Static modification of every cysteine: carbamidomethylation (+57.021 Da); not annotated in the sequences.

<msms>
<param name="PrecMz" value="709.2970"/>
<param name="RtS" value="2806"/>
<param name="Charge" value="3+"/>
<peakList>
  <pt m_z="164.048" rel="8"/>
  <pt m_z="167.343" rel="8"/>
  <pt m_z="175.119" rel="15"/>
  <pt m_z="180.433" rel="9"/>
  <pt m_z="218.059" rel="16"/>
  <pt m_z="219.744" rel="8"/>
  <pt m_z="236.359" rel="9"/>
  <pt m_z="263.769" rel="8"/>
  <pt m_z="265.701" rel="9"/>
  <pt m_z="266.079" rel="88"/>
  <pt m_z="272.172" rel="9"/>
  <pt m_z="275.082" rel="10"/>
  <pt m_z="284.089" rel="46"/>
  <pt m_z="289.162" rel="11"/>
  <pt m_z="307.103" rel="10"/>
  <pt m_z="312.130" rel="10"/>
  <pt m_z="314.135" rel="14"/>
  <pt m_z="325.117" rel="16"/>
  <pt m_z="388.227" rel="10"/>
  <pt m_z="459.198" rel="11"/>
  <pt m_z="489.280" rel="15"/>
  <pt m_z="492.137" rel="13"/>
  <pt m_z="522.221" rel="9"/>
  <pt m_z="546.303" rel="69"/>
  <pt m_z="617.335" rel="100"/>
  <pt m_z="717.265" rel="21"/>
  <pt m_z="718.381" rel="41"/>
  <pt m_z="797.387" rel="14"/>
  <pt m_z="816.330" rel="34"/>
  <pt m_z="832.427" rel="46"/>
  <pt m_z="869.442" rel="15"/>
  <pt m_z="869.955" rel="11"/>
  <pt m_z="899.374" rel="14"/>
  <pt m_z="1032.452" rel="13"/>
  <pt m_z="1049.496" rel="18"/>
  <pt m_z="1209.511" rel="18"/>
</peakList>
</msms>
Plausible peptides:
1. SSHSTGCVTCGCNTAGTVNR - firm
Theoretical neutral mass: 2124.8735 Da
Explained intensity: 61%
Backbone bonds with an ion: 13 of 19
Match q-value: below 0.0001
From protein: Usherin (NEMVEDRAFT_v1g199904, A7RNY3)
Organism: Nematostella vectensis
Precursor neutral mass: 2124.869 Da
Ion assignments: y1 = 175.119, GC internal = 218.059, CN internal = 275.082, y2 = 289.162, b3 = 312.130, y3 = 388.227, b9++ = 459.198, y4 = 489.280, y5 = 546.303, y6 = 617.335, b7 = 717.265, y7 = 718.381, b8 = 816.330, y8 = 832.427, b9-H2O = 899.374, y10-NH3 = 1032.452, y10 = 1049.496, y11 = 1209.511

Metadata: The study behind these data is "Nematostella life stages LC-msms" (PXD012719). Source species: Nematostella vectensis. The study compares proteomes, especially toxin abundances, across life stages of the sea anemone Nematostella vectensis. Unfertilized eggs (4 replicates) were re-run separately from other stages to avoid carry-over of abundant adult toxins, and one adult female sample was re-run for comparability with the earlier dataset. Protease for the digest: trypsin. Instrument = Q Exactive; fragmentation = HCD.